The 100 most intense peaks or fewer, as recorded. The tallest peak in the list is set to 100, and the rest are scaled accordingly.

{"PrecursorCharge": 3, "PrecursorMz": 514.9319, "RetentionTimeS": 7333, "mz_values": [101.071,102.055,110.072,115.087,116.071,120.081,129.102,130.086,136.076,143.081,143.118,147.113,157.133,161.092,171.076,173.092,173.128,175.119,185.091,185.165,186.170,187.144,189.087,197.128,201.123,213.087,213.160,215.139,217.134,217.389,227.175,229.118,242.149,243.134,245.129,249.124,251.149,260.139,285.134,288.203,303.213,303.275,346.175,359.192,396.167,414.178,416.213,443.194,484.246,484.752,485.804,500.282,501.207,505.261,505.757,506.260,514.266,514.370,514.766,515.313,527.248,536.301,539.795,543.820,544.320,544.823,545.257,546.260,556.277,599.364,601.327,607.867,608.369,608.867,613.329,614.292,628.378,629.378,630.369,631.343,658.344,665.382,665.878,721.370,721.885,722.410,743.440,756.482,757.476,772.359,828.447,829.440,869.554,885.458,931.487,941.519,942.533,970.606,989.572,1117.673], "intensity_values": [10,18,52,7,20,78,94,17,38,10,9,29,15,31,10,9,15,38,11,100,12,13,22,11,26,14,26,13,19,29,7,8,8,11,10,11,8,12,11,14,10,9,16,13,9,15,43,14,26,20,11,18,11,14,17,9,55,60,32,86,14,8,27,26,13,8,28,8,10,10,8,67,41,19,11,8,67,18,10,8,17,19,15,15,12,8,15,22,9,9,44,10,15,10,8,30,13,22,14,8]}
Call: TSEFHLGLIEGPDK
Match probability: 0.99
Close rivals: none found
PTMs: none; Calculated monoisotopic mass: 1541.7726 Da; Precursor mass error: +0.8 ppm; Matched intensity: 31%; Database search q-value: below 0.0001; Protein's organism: Homo sapiens; Observed mass: 1541.774 Da
Peak labels: y1-H2O (129.102) | F immonium (120.081) | H immonium (110.072) | y8 (828.447) | y4 (416.213) | a2 (161.092) | y9 (941.519) | y1 (147.113) | y5 (545.257) | y10(2+) (539.795) | b2 (189.087) | E immonium (102.055) | y6 (658.344) | y1-NH3 (130.086) | int(EFH) (414.178) | y13(2+) (721.370) | y5-H2O (527.248) | y3 (359.192) | int(SEFH) (501.207) | y11(2+) (613.329) | b2-H2O (171.076) | b8 (885.458) | int(EFH-H2O) (396.167) | b7 (772.359) | y5 M+1 (546.260)
Probable co-eluting peptide: VLDPFTIKPLDRK [z=3] - b2 (213.160) | y2 (303.213) | y5 (628.378) | y7 (869.554) | y8 (970.606) | y9 (1117.673)

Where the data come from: Sample origin: Homo sapiens. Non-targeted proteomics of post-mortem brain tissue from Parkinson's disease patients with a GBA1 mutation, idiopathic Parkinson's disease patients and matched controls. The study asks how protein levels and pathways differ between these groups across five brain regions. Experimental condition: material: brain tissue; clinical group: control. Cleaved with trypsin. The peptide ions were fragmented by HCD; the mass spectrometer was Q Exactive HF.